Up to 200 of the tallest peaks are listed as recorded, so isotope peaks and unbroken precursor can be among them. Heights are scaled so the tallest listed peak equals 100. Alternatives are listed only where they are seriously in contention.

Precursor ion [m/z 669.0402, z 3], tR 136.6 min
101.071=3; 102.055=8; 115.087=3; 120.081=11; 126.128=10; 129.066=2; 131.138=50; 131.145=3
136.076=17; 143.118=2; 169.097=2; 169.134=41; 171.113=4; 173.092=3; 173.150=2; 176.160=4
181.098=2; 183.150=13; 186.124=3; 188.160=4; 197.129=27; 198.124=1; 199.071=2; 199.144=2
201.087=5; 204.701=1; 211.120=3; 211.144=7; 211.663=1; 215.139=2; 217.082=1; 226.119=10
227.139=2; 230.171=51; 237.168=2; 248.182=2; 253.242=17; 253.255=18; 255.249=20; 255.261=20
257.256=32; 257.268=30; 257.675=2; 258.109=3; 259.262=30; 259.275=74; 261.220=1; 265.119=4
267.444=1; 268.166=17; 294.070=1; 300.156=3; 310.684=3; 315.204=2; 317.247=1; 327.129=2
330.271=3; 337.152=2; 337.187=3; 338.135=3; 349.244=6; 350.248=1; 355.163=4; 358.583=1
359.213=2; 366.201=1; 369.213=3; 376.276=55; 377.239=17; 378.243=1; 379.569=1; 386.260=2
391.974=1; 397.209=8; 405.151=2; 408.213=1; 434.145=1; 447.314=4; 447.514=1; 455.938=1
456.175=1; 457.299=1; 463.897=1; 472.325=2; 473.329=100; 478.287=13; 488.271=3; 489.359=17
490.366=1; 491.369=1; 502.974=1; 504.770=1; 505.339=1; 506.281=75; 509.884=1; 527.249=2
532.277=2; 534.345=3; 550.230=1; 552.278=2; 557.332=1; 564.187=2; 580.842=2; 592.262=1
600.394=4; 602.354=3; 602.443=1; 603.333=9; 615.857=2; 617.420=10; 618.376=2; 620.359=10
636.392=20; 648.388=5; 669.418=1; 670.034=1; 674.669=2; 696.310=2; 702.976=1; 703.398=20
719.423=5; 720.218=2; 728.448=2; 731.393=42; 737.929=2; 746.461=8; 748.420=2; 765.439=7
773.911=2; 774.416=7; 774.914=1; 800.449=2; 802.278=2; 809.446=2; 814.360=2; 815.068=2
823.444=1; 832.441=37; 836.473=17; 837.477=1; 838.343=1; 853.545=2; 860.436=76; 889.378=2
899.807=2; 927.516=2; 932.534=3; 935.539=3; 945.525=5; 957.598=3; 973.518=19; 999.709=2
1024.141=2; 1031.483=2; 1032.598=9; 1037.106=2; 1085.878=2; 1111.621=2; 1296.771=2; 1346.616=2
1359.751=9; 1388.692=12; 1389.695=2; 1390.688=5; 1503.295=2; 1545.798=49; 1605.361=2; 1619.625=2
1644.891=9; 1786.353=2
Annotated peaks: 473.329: y2; 860.436: b5; 506.281: b2; 376.276: y1; 230.171: whole tag; 131.138: reporter; 731.393: b4; 832.441: a5; 636.392: y3; 703.398: a4; 973.518: b6; 268.166: PVA internal; 136.076: imm. Y; 836.473: y5; 377.239: b1; 478.287: a2; 120.081: imm. F; 126.128: reporter; 603.333: b3; 1032.598: y7; 397.209: PVAE internal; 102.055: imm. E; 765.439: y4; 349.244: a1; 945.525: a6; 355.163: EPQ internal; 488.271: b2-H2O; 131.145: reporter; 935.539: y6; 300.156: VAE internal; 101.071: imm. Q; 237.168: y2(2+); 337.152: EPQ-H2O internal; 837.477: y5+i; 378.243: b1+i; 350.248: a1+i
Suggested sequence: (+229.16)-FEPQEIPVAEYPK(+229.16)
Match probability: 0.99
PTMs: a TMT 6/10/11-plex tag on the N-terminus and a TMT 6/10/11-plex tag on K13 | Mass error: +0.7 ppm | Explained intensity: 51% | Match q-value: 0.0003 | Observed mass: 2004.099 Da | Order not shown by the fragments: none

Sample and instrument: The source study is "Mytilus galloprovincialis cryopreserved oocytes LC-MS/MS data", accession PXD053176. Sample origin: Mytilus galloprovincialis. Conditions of this sample: material: oocytes; multiplexed conditions: seawater control, DMSO 1.5 M, ethylene glycol 1.5 M, each cryoprotectant with flash freezing or monitored slow freezing; fraction: 4. The proteins underwent trypsin digestion. Measurements were performed with LTQ Orbitrap Elite as the instrument.